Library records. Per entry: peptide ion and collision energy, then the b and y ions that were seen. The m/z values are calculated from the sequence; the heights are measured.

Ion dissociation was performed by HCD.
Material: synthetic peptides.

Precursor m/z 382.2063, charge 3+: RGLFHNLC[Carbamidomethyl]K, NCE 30
474.282 <100> (b4+); 363.196 <96> (b6++)
307.143 <42> (y2+); 306.174 <41> (b5++)
327.214 <34> (b3+); 534.270 <25> (y4+)
611.341 <19> (b5+); 420.228 <17> (y3+)
419.738 <16> (b7++); 336.168 <13> (y5++)
147.113 <12> (y1+); 671.329 <7> (y5+)
725.384 <6> (b6+); 214.130 <5> (b2+)
838.468 <3> (b7+); 499.753 <1> (b8++)

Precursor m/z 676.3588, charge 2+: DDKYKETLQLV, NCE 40
522.219 <100> (b4+); 231.170 <98> (y2+)
118.086 <61> (y1+); 359.156 <47> (b3+)
231.061 <30> (b2+); 779.357 <23> (b6+)
880.405 <20> (b7+); 993.489 <20> (b8+)
650.314 <19> (b5+); 440.706 <12> (b7++)
497.248 <12> (b8++); 1121.547 <11> (b9+)
390.182 <7> (b6++); 561.277 <5> (b9++)

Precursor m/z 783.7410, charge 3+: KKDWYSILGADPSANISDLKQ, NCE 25
536.785 <100> (y10++); 639.330 <100> (b11++)
1072.563 <65> (y10+); 147.076 <35> (y1+)
590.314 <25> (y5+); 921.483 <22> (b7+)
1277.652 <22> (b11+); 129.102 <20> (b2++)
817.441 <16> (y7+); 880.454 <15> (b16++)
1038.026 <15> (b19++); 1102.073 <15> (b20++)
275.171 <13> (y2+); 388.255 <13> (y3+)
517.787 <13> (b8++); 581.816 <13> (b10++)
594.299 <13> (y11++); 981.484 <13> (b18++)
1034.567 <13> (b8+); 823.912 <11> (b15++)
714.870 <10> (y14++); 766.891 <10> (b14++)
888.479 <10> (y8+); 975.511 <10> (y9+)
1162.625 <10> (b10+); 1187.590 <10> (y11+)
703.398 <9> (y6+); 1315.649 <9> (y13+)
731.372 <8> (b13++); 461.245 <6> (b7++)
546.298 <6> (b9++); 1091.588 <6> (b9+)
721.367 <5> (b5+); 503.282 <4> (y4+)
658.328 <4> (y13++); 687.856 <4> (b12++)
808.399 <4> (b6+); 372.224 <3> (b3+)
558.303 <3> (b4+); 1111.060 <3> (y20++)
257.197 <1> (b2+)

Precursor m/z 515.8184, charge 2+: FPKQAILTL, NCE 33
233.150 <100> (y2+); 685.403 <76> (b6+)
798.487 <54> (b7+); 132.102 <37> (y1+)
572.319 <33> (b5+); 899.535 <12> (b8+)
245.128 <8> (b2+); 501.282 <8> (b4+)
343.205 <6> (b6++); 373.223 <6> (b3+)
450.271 <5> (b8++); 442.284 <4> (y8++)
658.413 <4> (y6+); 883.561 <4> (y8+)
286.663 <3> (b5++); 346.234 <3> (y3+)
399.747 <2> (b7++)